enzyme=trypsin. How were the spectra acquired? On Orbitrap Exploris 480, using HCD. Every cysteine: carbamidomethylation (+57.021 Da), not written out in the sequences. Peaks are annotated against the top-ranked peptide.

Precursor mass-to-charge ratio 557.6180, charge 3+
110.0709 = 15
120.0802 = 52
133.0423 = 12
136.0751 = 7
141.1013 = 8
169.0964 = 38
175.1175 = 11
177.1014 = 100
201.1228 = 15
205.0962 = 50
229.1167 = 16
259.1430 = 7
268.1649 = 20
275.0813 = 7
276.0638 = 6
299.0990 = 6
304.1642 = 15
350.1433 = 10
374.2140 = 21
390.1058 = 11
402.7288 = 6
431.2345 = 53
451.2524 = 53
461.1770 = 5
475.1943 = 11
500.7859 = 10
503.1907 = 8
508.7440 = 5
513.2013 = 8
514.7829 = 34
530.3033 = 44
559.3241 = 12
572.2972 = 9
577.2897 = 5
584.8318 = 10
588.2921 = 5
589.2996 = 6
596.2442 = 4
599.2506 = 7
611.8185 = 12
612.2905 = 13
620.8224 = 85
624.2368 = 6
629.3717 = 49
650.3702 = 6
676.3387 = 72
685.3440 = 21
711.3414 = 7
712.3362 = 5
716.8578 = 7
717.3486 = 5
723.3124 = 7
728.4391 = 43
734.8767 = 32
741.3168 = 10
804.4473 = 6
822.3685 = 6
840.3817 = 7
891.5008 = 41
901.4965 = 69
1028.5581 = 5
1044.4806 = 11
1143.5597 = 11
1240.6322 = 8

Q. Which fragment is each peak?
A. 110.0709 is imm. H | 133.0423 is imm. C(cam) | 175.1175 is y1 | 275.0813 is b3 | 374.2140 is y7²⁺ | 390.1058 is b4 | 402.7288 is y8²⁺ | 451.2524 is y9²⁺ | 475.1943 is a5 | 500.7859 is y10²⁺ | 503.1907 is b5 | 584.8318 is y12²⁺ | 650.3702 is y6 | 804.4473 is y8 | 901.4965 is y9

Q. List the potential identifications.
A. GGCDLPAVPGPPHGLAR
Reliability: 0.99

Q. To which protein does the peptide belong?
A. B-cell lymphoma 3 protein (BCL3, P20749), residues 62 to 78.

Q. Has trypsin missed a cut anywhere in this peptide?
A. No.

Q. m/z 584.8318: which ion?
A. The ion y12²⁺ gives the peak at m/z 584.8318; it corresponds to the last 12 residues (PAVPGPPHGLAR), charge 2+.